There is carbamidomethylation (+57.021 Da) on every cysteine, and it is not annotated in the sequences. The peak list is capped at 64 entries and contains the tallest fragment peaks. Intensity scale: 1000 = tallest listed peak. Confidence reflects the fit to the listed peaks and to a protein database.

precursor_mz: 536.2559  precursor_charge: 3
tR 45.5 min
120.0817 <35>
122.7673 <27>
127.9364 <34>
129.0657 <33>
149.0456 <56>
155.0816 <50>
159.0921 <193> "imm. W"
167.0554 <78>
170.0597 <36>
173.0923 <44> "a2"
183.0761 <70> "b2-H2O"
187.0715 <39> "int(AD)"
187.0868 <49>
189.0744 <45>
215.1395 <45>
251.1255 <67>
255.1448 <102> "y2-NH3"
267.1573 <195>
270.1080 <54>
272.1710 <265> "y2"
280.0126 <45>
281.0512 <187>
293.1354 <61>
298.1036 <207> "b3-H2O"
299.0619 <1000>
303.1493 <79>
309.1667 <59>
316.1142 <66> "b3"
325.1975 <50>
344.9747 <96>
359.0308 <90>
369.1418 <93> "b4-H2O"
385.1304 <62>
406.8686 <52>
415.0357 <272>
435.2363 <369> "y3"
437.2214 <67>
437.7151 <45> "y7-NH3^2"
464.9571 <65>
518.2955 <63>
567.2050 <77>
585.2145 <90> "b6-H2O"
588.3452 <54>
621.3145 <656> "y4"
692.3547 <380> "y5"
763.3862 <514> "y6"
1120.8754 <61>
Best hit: EADAESLQAAWYPR (confidence 0.90)
Molecular formula: C71H103N19O24
Calculated monoisotopic mass: 1605.7423 Da
Error: +2.2 ppm
Organism: Homo sapiens
Precursor neutral mass: 1605.746 Da

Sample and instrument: The sample was sourced from Homo sapiens. Enzyme used for proteolysis: trypsin. Note that fragmentation was by HCD.